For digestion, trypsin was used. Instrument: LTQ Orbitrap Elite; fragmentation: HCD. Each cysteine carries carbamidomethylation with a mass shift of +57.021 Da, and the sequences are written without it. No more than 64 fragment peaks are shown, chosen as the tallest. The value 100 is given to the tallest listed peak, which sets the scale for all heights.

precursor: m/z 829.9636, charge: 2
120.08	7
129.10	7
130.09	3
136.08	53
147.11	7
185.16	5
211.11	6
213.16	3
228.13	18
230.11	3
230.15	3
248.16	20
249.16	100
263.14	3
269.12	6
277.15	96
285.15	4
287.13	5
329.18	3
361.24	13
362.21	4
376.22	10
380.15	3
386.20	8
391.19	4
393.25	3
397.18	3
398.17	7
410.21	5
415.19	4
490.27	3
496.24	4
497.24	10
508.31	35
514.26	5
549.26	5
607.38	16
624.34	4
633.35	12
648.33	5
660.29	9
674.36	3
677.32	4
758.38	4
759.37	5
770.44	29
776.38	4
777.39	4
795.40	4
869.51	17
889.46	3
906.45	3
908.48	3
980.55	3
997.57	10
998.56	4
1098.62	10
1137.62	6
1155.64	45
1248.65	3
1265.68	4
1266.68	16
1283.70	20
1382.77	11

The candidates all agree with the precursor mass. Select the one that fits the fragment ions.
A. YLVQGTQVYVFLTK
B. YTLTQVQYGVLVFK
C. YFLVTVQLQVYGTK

Answer: A
Counting the matched b and y ions gives 14 for A, 3 for B and 3 for C.

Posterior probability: 99%
Peak identities:
  120.08 Imm-F
  129.10 y1-H2O
  130.09 y1-NH3
  136.08 Imm-Y
  147.11 y1
  185.16 internal-LV-CO
  213.16 internal-LV
  228.13 internal-VQ
  230.11 internal-TQ
  230.15 y2-H2O
  248.16 y2
  249.16 a2
  263.14 internal-VY
  269.12 internal-QGT-H2O
  277.15 b2
  285.15 internal-VQG
  287.13 internal-QGT
  329.18 internal-TQV
  361.24 y3
  362.21 internal-VYV
  376.22 b3
  386.20 internal-VQGT
  391.19 internal-QVY
  410.21 internal-YVF
  490.27 internal-QVYV
  508.31 y4
  607.38 y5
  633.35 y11-H2O²⁺
  770.44 y6
  869.51 y7
  980.55 y8-NH3
  997.57 y8
  1098.62 y9
  1137.62 y10-H2O
  1155.64 y10
  1265.68 y11-H2O
  1266.68 y11-NH3
  1283.70 y11
  1382.77 y12